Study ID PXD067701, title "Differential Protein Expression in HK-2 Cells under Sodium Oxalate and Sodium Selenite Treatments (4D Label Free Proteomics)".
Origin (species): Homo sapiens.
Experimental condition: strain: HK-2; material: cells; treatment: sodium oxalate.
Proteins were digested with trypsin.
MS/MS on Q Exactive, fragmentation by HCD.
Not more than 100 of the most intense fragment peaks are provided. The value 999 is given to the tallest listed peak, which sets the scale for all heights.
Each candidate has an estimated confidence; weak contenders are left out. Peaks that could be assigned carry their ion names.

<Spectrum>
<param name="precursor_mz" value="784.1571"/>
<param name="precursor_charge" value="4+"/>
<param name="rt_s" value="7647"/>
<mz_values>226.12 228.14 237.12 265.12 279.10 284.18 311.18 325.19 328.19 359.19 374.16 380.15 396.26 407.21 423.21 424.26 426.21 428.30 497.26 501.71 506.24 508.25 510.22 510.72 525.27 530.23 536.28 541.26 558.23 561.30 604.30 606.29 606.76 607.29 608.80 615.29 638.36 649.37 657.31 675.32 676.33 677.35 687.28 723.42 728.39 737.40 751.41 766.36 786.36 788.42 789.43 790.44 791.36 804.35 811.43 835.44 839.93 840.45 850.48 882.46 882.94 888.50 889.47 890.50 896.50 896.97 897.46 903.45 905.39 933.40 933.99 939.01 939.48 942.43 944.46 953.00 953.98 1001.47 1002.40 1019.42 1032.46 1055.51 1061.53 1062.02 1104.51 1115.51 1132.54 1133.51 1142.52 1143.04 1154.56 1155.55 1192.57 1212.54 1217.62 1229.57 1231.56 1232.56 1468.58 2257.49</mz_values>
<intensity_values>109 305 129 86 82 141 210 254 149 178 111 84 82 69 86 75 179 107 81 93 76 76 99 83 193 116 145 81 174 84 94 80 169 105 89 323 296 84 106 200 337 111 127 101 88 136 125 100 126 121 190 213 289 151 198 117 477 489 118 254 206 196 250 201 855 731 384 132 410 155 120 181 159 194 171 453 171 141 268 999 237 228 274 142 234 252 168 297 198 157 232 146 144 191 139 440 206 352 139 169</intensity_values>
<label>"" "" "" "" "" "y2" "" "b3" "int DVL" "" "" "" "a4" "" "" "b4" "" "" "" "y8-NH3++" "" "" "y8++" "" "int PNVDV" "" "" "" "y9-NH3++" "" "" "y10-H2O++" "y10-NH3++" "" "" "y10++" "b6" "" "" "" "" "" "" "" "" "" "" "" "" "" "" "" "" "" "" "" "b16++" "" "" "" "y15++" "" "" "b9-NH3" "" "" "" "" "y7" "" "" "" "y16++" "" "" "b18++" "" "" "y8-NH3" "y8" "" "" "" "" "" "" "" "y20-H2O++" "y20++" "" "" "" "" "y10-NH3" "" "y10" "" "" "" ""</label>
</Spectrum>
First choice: IPNVDVLVGYADIHGDLLPINNDDNYHK (confidence 90%)
Chemical formula: C140H213N37O45 | Calculated monoisotopic mass: 3132.5516 Da | Precursor error: +15.2 ppm | Explained intensity: 32% | Bonds covered: 11 of 27 | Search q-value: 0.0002 | Protein: Partitioning defective 6 homolog beta (PARD6B, Q9BYG5) | Precursor neutral mass: 3132.599 Da